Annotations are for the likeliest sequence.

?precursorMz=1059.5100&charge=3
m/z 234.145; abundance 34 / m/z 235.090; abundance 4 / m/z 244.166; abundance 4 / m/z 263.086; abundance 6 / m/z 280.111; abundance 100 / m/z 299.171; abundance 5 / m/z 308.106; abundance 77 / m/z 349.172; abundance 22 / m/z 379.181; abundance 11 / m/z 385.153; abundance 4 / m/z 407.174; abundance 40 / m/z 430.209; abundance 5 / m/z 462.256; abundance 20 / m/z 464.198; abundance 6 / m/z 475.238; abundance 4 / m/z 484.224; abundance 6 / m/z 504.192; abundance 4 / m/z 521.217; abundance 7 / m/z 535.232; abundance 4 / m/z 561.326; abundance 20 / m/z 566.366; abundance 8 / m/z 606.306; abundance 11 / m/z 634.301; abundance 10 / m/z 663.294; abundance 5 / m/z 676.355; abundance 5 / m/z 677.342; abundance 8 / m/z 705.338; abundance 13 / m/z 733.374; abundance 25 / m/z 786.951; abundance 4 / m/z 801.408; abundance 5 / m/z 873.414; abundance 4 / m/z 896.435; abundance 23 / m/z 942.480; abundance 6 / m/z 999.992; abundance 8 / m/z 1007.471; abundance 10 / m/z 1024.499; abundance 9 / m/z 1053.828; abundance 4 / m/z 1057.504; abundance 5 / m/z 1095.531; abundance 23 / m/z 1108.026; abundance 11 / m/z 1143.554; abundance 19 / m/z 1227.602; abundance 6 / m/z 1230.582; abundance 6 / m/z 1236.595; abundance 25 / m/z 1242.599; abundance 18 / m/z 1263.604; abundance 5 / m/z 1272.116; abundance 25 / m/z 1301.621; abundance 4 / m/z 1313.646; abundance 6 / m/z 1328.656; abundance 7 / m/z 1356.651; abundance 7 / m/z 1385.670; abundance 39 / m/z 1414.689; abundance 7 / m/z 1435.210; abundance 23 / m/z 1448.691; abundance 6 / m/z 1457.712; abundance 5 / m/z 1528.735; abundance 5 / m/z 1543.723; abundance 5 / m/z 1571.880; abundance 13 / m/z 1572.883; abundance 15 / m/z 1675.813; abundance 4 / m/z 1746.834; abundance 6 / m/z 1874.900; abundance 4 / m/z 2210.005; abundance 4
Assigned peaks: y2 +SK = 234.145, y3 +D = 349.172, y4 +I = 462.256, y5 +V = 561.326, y6 +D = 676.355, y7 +G = 733.374, y8 +Y = 896.435, y9 +Q = 1024.499, y10 +A = 1095.531, y11 +F = 1242.599, y12 +A = 1313.646, y13 +T = 1414.689, y14 +E = 1543.723, y17^2 +RAL = 942.480, y18^2 +D = 999.992, y19^2 +D = 1057.504, y20^2 +T = 1108.026, y21^2 +A = 1143.554, y22^2 +W = 1236.595, y23^2 +A = 1272.116, y24^2 +L = 1328.656, y26^2 +GG = 1385.670, y27^2 +V = 1435.210, b2 +C(cam)F = 308.106, b3 +V = 407.174, b4 +G = 464.198, b5 +G = 521.217, b6 +L = 634.301, b7 +A = 705.338, y9-NH3 = 1007.471, y23-NH3^2 = 1263.604, b8-H2O = 873.414, a2 = 280.111, a3 = 379.181, a6 = 606.306, a7 = 677.342, parent-NH3^3 = 1053.828, int GGLA = 299.171, int AWAT = 430.209
Candidate peptides: {"C(cam)FVGGLAWATDDRALETAFAQYGDVIDSK": "99%"}
Modified residues: carbamidomethylation on C1
Formula: C141H210N36O46S
Monoisotopic mass: 3175.4921 Da
Intensity explained: 83%
Bond coverage: 24 of 28
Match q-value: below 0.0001

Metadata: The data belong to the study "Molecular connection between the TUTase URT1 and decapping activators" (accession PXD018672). Sampled organism(s): Arabidopsis thaliana. Proteins were subjected to digestion with trypsin.